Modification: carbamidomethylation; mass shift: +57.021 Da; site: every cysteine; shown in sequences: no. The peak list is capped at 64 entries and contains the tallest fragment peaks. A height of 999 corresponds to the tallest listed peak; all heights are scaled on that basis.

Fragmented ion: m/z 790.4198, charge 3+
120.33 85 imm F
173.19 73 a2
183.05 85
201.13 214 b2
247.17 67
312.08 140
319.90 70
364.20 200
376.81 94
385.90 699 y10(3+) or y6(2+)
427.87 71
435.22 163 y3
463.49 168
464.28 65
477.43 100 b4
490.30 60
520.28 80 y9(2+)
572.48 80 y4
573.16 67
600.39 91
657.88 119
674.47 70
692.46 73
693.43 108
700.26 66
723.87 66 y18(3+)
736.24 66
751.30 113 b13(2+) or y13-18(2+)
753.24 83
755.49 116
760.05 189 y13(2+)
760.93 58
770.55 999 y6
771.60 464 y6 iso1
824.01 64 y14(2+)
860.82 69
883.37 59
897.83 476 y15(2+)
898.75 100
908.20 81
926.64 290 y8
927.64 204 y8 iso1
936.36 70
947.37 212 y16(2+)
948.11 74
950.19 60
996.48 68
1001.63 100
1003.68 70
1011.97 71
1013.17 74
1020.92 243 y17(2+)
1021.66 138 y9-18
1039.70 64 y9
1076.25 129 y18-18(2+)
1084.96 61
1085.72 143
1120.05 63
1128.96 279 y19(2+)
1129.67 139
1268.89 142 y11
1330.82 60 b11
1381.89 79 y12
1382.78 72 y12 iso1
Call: ISEFVFQHLNDIGVPTHFIR, 99%
Modified residues: none
Elemental formula: C111H165N29O29
Theoretical neutral mass: 2368.2328 Da
Bonds covered: 14 of 19
From protein: Phosphoribosylaminoimidazole-succinocarboxamide synthase (purC, B7L1X6)
Measured neutral mass: 2368.238 Da

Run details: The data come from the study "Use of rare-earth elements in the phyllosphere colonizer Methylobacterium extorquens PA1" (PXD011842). Sample from Methylorubrum extorquens PA1. Sample details: strain: PA1; material: bacterial cells. Digestion of the proteins employed trypsin. Spectra from Orbitrap Fusion, fragmentation method HCD. Expect fragment mass errors of up to 0.5 m/z.